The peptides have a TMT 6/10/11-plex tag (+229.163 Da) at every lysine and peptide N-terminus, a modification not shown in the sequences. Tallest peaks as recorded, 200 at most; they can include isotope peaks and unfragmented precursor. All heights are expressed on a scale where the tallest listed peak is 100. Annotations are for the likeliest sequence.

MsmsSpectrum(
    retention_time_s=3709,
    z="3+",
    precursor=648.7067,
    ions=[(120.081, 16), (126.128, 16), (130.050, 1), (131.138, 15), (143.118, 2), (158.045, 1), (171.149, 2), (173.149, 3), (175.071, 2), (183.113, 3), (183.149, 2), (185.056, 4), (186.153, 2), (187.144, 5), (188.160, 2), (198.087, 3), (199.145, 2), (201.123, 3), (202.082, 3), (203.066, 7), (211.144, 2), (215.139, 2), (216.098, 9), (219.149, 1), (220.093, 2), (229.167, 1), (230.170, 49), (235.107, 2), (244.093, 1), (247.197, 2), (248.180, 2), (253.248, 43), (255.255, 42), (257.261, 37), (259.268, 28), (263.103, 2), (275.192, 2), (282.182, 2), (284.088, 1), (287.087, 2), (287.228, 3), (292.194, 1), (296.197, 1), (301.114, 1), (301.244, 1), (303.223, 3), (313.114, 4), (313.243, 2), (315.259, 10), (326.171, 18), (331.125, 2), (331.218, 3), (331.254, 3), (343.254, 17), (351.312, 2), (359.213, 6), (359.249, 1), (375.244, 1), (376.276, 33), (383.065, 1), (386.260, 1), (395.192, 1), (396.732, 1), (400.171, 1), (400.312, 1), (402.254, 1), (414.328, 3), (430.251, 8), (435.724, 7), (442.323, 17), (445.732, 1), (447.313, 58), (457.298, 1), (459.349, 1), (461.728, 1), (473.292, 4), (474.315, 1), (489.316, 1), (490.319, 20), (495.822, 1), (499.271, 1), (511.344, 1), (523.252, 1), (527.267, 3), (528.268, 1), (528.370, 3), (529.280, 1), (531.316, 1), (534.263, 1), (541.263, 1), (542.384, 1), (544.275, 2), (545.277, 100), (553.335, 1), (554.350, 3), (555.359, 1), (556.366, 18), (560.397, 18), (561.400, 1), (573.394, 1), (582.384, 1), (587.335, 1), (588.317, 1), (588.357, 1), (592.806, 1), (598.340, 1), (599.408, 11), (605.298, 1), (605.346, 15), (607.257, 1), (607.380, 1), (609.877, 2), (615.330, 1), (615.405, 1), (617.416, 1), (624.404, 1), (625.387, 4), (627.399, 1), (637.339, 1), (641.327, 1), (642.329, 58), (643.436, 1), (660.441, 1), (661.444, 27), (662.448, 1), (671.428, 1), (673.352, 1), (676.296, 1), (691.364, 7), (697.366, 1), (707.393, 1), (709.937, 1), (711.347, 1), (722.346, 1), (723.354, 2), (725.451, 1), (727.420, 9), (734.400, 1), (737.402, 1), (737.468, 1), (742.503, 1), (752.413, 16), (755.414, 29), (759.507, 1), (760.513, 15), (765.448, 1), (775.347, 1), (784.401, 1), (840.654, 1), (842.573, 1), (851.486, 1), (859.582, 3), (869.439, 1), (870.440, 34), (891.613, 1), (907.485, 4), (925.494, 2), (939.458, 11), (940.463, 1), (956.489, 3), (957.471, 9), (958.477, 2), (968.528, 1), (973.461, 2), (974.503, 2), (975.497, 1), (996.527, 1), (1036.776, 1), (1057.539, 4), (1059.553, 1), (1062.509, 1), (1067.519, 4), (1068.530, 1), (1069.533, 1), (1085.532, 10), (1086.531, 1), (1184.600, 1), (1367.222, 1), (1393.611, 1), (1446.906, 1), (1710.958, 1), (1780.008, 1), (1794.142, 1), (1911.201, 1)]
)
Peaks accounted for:
- y1 +K, 376.276
- y2 +A, 447.313
- y3 +I, 560.397
- y4 +T, 661.444
- y5 +V, 760.513
- y6 +V, 859.582
- b1 +E, 359.213
- b2 +A, 430.251
- b3 +D, 545.277
- b4 +P, 642.329
- b5 +L, 755.414
- b6 +D, 870.440
- b7 +S, 957.471
- b8 +Q, 1085.532
- b9 +V, 1184.600
- y1-NH3, 359.249
- y3-H2O, 542.384
- y4-H2O, 643.436
- y5-H2O, 742.503
- b3-H2O, 527.267
- b5-H2O, 737.402
- b7-H2O, 939.458
- b8-H2O, 1067.519
- a1, 331.218
- a2, 402.254
- a5, 727.420
- a8, 1057.539
- VV-CO internal, 171.149
- DS-CO internal, 175.071
- VT-H2O internal, 183.113
- PL-CO internal, 183.149
- DS-H2O internal, 185.056
- TI-CO internal, 187.144
- SQ-H2O internal, 198.087
- VV internal, 199.145
- VT internal, 201.123
- DS internal, 203.066
- PL internal, 211.144
- TI internal, 215.139
- SQ internal, 216.098
- DSQ-H2O internal, 313.114
- DPL internal, 326.171
- DSQ internal, 331.125
- PLDSQ internal, 541.263
- whole tag, 230.170
- reporter, 126.128
- reporter, 131.138
- b3-H2O M+1, 528.268
- y3 M+1, 561.400
- y4 M+1, 662.448
- b7-H2O M+1, 940.463
- b7 M+1, 958.477
- b8-H2O M+1, 1068.530
- b8-H2O M+2, 1069.533
- b8 M+1, 1086.531
Leading candidate: EADPLDSQVVTIAK [firm]
PTMs: only the fixed ones; Formula: C80[13C]8H148N18[15N]2O28; Calculated monoisotopic mass: 1943.0981 Da; Intensity explained: 58%

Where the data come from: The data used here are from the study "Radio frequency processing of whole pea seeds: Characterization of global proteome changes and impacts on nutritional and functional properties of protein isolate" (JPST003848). Sample from Lathyrus oleraceus subsp. oleraceus. Conditions of this sample: material: seed protein isolate. The peptides result from digestion with trypsin. The spectra were recorded on Q Exactive.